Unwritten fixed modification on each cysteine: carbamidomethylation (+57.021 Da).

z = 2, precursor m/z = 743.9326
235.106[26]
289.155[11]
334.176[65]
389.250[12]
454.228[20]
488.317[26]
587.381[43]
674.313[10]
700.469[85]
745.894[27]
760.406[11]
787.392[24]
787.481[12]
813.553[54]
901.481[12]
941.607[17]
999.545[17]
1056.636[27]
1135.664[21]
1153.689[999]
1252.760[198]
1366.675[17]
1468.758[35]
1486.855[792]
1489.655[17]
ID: YAVPDQILVVK(hib)R
Assignment confidence: probable, 90%
Runners-up: n/a
Mods: hydroxyisobutyrylation on K11
Calculated mass: 1485.8555 Da
Mass error: -3.3 ppm
Backbone bonds with an ion: 9 of 11
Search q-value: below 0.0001
Organism: Mus musculus
Residues the ladder does not order: Y1-A2, K11-R12
Matched peaks:
* 389.25 = y(2) +K(hib)R
* 488.32 = y(3) +V
* 587.38 = y(4) +V
* 700.47 = y(5) +L
* 813.55 = y(6) +I
* 941.61 = y(7) +Q
* 1056.64 = y(8) +D
* 1153.69 = y(9) +P
* 1252.76 = y(10) +V
* 235.11 = b(2) +YA
* 334.18 = b(3) +V
* 674.31 = b(6) +PDQ
* 787.39 = b(7) +I
* 999.55 = b(9) +LV
* 1135.66 = y(9)-H2O
* 1486.86 = prec
* 454.23 = internal-PDQI

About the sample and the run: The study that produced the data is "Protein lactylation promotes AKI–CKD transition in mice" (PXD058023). Sample species: Mus musculus. Experimental condition: material: kidney. Enzyme: trypsin. MS instrument: timsTOF Pro. Where isotope peaks gave a fragment's charge, it was converted to its singly charged m/z.